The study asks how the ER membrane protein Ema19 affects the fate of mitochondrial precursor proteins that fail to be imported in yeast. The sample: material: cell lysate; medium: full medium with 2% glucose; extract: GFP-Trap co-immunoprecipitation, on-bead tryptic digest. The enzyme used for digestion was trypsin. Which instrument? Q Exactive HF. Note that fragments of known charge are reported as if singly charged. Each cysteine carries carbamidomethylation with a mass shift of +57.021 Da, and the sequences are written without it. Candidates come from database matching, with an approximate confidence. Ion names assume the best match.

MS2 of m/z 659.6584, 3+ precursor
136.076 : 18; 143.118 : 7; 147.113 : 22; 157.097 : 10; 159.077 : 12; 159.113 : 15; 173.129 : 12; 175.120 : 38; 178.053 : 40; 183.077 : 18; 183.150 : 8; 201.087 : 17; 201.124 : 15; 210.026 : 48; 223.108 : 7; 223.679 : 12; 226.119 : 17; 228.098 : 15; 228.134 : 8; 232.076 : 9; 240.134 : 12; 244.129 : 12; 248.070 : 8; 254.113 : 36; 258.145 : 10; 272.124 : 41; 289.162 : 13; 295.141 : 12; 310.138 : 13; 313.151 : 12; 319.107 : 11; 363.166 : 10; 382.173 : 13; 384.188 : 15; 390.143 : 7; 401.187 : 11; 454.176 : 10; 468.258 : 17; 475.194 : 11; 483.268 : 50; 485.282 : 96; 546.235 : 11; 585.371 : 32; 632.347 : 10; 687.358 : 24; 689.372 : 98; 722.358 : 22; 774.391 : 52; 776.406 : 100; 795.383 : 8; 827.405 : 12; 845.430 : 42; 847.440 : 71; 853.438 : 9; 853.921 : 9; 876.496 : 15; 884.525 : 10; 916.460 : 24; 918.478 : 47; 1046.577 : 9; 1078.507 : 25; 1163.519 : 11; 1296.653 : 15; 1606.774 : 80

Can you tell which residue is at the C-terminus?
Residue: arginine (R).

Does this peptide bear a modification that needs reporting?
Yes, the peptide has acetylation on the N-terminus.

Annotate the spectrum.
y1 at 175.12, y5 at 585.37, y8 at 884.53, y11 at 1296.65, y12²⁺ at 722.36, y13 at 1606.77, y14²⁺ at 853.44, b2 at 201.09, b3 at 272.12, y13-NH3²⁺ at 795.38, b2-H2O at 183.08, b3-H2O at 254.11, a3 at 244.13, internal SAV-H2O at 240.13, internal SAV at 258.15, immonium Y at 136.08

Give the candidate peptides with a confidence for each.
1. [Acetyl]-ASAVYFCDHNGKPLLSR: confident, 99%

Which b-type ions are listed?
b2 and b3.

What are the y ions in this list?
y1, y5, y8, y11, y12, y13 and y14.